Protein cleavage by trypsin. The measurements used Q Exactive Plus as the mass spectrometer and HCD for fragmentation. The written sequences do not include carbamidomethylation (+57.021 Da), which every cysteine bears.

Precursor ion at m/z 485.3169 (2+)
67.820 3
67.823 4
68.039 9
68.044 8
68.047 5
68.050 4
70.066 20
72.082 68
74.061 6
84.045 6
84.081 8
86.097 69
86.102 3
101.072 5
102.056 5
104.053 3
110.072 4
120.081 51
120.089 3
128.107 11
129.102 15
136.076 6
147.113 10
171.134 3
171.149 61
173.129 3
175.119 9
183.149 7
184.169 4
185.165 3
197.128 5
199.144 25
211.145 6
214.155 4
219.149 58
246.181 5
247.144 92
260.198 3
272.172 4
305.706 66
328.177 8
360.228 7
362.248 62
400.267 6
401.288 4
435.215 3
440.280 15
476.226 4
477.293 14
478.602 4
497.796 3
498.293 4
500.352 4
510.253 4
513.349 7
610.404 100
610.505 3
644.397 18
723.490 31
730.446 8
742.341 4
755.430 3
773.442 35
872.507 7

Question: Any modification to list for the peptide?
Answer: None to report.

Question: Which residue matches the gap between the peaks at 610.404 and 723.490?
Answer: The distance between the peaks is 113.086, which fits the residue mass of leucine or isoleucine (L/I), 113.084.

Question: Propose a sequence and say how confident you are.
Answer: FVLPIKPR (99%)

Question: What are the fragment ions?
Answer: {"175.119": "y1", "272.172": "y2", "400.267": "y3", "513.349": "y4", "610.404": "y5", "305.706": "y5^2", "723.490": "y6", "362.248": "y6^2", "247.144": "b2", "360.228": "b3", "219.149": "a2", "183.149": "internal LP-CO", "211.145": "internal LP", "70.066": "imm. P", "72.082": "imm. V", "84.081": "imm. K-NH3", "86.097": "imm. L/I", "120.081": "imm. F"}
Probably co-isolated: VVEGLDIVK [z=2] - y1 147.113, b2 199.144, y2 246.181, b5 498.293, y6 644.397, y7 773.442, y8 872.507